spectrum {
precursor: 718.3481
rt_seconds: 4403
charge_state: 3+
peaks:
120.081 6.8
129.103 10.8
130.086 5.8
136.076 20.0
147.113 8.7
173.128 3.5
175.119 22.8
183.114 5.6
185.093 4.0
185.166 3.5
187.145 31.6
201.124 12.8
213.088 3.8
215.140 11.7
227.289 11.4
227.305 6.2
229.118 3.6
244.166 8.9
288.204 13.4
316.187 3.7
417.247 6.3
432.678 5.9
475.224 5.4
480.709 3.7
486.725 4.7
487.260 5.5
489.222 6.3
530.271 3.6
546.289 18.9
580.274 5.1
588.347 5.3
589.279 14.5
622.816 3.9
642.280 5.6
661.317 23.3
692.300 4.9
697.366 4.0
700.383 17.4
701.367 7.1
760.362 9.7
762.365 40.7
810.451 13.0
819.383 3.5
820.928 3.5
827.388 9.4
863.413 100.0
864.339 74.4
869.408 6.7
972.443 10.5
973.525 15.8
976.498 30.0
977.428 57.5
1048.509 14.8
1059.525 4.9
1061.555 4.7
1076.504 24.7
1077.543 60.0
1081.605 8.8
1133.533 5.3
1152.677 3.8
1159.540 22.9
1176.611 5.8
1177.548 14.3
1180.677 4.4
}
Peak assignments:
y1 +R	175.119
y2 +L	288.204
y3 +E	417.247
y4 +E	546.289
y5 +D	661.317
y6 +T	762.365
y7 +T	863.413
y8 +I	976.498
y9 +T	1077.543
y10 +V	1176.611
b5	692.300
b7++ +GD	432.678
b8 +L	977.428
b8++	489.222
b9 +V	1076.504
b10 +T	1177.548
b10++	589.279
y9-H2O	1059.525
y9-H2O++	530.271
b8-NH3++	480.709
b10-H2O	1159.540
b10-H2O++	580.274
a9	1048.509
int VT-CO	173.128
int VT-H2O	183.114
int TI-CO	187.145
int VT	201.124
int TI	215.140
int DL	229.118
int TIT	316.187
immonium Y	136.076
Call: YRDQEGDLVTITTDEELR [confident, 99%]
Modified residues: none | Molecular formula: C90H145N25O36 | Bond coverage: 12 of 17 | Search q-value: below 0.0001 | Neutral mass: 2152.022 Da

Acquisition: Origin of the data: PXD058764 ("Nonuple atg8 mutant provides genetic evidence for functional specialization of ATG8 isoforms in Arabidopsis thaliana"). The sample under study is from Arabidopsis thaliana. The study tests whether the nine ATG8 isoforms of Arabidopsis thaliana have specialised functions, using a nonuple atg8 mutant complemented with single isoforms. Proximity labelling proteomics (TurboID fused to ATG8A or ATG8H, with TurboID alone as control) in seedlings under nitrogen starvation or control medium identifies isoform-specific interactors. Sample details: strain: Col-0; material: seedlings, 7-day-old; extract: streptavidin pull-down of biotinylated proteins, on-bead trypsin digest. The peptides result from digestion with trypsin. Fragmentation by HCD; spectra measured on Orbitrap Exploris 480.